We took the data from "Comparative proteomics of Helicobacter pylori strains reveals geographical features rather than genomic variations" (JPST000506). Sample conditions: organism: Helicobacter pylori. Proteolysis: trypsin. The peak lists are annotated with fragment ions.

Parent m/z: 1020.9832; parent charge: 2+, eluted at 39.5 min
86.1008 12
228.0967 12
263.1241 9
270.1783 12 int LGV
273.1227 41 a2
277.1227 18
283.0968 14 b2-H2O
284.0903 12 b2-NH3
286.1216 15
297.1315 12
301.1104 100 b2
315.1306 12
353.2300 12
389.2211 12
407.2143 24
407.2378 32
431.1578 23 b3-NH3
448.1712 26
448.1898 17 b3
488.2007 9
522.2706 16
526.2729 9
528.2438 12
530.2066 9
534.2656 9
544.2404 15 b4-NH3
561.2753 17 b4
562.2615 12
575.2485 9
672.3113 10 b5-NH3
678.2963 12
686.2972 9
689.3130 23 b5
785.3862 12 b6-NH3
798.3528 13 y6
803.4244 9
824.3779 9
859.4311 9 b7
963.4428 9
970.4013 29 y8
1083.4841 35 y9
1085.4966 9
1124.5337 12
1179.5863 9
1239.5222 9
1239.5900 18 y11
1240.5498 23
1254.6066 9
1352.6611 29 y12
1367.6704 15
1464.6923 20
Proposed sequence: (cam)-NEFLQLGVLGDFEDPYK
Posterior probability: 60%
Close rivals: NE(cam)FLQLGVLGDFEDPYK - 15%; another sequence or form - 25%
Localization is not certain.
Observed mass: 2039.952 Da